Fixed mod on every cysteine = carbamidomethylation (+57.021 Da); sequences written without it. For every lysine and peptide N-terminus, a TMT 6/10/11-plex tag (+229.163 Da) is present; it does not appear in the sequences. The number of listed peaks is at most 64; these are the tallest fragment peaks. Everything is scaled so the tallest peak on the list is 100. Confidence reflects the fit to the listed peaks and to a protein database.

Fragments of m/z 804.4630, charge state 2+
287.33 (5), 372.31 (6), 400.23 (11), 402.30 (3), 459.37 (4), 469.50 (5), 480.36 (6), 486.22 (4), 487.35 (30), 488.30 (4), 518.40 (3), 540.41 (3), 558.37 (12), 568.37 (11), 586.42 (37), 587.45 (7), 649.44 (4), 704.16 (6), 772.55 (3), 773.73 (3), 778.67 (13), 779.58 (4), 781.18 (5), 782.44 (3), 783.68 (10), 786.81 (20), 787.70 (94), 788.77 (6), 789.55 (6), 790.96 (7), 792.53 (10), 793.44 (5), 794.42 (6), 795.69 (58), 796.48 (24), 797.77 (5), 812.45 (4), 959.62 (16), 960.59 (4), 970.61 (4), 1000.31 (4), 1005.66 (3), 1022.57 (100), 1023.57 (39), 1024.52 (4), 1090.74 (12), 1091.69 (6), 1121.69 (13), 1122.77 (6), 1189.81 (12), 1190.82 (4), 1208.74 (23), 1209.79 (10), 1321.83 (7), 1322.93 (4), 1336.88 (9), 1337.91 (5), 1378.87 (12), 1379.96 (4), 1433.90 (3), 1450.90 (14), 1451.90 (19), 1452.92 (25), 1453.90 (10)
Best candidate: GLSVPIYMVFPR
Chance of being right: 0.99
Chemical formula: C74[13C]4H123N16[15N]O17S; Intensity explained: 59%; Backbone bonds with an ion: 10 of 11; Taxon: Homo sapiens; Measured neutral mass: 1606.911 Da; Stretches of unproven order: P5-I6
Peak identities: 287.33: b1+; 372.31: a2+; 400.23: b2+; 402.30: y3-NH3+; 459.37: a3+; 487.35: b3+; 488.30: b3+ 13C; 518.40: y4+; 558.37: a4+; 568.37: b4-H2O+; 586.42: b4+; 587.45: b4+ 13C; 649.44: y5+; 778.67: b6-H2O+; 794.42: y6-H2O+; 795.69: prec-H2O++; 812.45: y6+; 959.62: b7+; 960.59: b7+ 13C; 1022.57: y8+; 1023.57: y8+ 13C; 1090.74: b8+; 1091.69: b8+ 13C; 1121.69: y9+; 1122.77: y9+ 13C; 1189.81: b9+; 1208.74: y10+; 1209.79: y10+ 13C; 1321.83: y11+; 1322.93: y11+ 13C; 1336.88: b10+; 1337.91: b10+ 13C; 1433.90: b11+

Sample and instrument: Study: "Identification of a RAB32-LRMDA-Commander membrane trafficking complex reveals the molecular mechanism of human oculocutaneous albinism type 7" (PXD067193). The specimen is from Homo sapiens. The sample: material: GFP-trap pulldown from cultured cells; treatment: GFP-trap pull-down; method: TMT 10plex, high-pH fractionated, SPS-MS3, Proteome Discoverer result file. Protease used: trypsin. Fragmentation type: CID. The fragment scans are low resolution (about ±0.5 m/z).